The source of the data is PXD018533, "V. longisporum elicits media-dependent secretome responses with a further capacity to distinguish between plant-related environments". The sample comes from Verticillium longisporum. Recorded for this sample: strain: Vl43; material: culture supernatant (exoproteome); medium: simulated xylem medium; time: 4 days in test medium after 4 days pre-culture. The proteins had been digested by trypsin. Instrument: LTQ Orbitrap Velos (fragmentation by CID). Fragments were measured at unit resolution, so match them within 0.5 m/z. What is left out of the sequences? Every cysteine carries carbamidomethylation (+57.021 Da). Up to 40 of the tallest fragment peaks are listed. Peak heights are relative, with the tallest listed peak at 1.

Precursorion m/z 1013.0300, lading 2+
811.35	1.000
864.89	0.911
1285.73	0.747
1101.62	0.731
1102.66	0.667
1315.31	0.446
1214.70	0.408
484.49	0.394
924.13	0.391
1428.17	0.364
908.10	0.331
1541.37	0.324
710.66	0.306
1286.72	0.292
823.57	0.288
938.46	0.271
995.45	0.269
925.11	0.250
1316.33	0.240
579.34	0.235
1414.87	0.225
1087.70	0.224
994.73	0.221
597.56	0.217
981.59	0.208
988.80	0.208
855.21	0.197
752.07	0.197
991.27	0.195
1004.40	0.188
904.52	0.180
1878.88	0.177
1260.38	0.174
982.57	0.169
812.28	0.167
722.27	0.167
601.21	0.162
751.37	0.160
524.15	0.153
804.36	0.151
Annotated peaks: y4 at 484.49, y5 +I at 597.56, y6 +I at 710.66, y7 +L at 823.57, y8 +D at 938.46, y9 +Y at 1101.62, y10 +I at 1214.70, y11 +A at 1285.73, y12 +E at 1414.87, y13++ +S at 751.37, y15++ +PE at 864.89, y16++ +S at 908.10, b5 at 524.15, b8 +SEA at 811.35, b9 +I at 924.13, b10 +Y at 1087.70, b12 +DL at 1315.31, b17 at 1878.88, y5-H2O at 579.34, b7-H2O at 722.27, b8 iso1 at 812.28, b9 iso1 at 925.11, y11 iso1 at 1286.72, b12 iso1 at 1316.33
ID: (-17.03)-QVSPESEAIYDLIISLHK
Confidence: very high
Modifications: cyclisation to pyroglutamate on the N-terminus
Molecular formula: C92H145N21O30
Monoisotopic mass: 2024.0466 Da
Explained intensity: 69%